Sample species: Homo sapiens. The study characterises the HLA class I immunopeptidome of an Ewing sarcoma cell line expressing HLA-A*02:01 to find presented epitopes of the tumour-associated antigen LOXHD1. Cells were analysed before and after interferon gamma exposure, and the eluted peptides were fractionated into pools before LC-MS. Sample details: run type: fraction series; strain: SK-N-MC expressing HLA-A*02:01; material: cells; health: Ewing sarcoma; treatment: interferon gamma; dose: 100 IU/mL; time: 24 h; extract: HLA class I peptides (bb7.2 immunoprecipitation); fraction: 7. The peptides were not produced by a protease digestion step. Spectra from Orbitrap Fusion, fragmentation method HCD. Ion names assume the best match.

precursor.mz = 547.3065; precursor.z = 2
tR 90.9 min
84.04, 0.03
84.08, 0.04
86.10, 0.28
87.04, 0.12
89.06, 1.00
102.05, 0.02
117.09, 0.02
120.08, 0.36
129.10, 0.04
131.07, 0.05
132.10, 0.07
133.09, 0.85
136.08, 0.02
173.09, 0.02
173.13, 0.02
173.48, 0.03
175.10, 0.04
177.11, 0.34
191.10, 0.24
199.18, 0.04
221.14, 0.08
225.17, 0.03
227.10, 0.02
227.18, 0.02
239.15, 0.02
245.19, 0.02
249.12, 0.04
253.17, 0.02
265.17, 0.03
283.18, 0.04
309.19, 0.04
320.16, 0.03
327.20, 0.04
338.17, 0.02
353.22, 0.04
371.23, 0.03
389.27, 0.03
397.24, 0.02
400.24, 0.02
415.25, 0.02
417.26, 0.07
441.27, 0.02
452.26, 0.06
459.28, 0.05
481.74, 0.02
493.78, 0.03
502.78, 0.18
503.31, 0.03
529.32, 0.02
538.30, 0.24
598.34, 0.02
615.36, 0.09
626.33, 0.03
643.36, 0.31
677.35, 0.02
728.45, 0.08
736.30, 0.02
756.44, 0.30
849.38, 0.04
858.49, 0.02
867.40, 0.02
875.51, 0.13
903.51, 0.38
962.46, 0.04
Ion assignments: {"y2": 191.10, "y3": 338.17, "y6": 677.35, "b3": 417.26, "b5": 643.36, "b6": 756.44, "b7": 903.51, "b7++": 452.26, "b8++": 502.78, "y2-H2O": 173.09, "y3-H2O": 320.16, "b2-NH3": 253.17, "b3-NH3": 400.24, "b5-NH3": 626.33, "b8-H2O++": 493.78, "a3": 389.27, "a5": 615.36, "a6": 728.45, "a7": 875.51, "p-H2O++": 538.30, "PE internal": 227.10, "FT internal": 249.12, "imm(E-H2O)": 84.04, "imm(L/I)": 86.10, "imm(E)": 102.05, "imm(F)": 120.08}
Candidate peptides:
* RLFPELFTA, 0.99
PTMs: none; Monoisotopic mass: 1092.5968 Da; Error: +1.5 ppm; Intensity explained: 47%; Bond coverage: 5 of 8; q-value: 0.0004; Protein match: BEN domain-containing protein 3 (BEND3, Q5T5X7); Position in protein: 746-754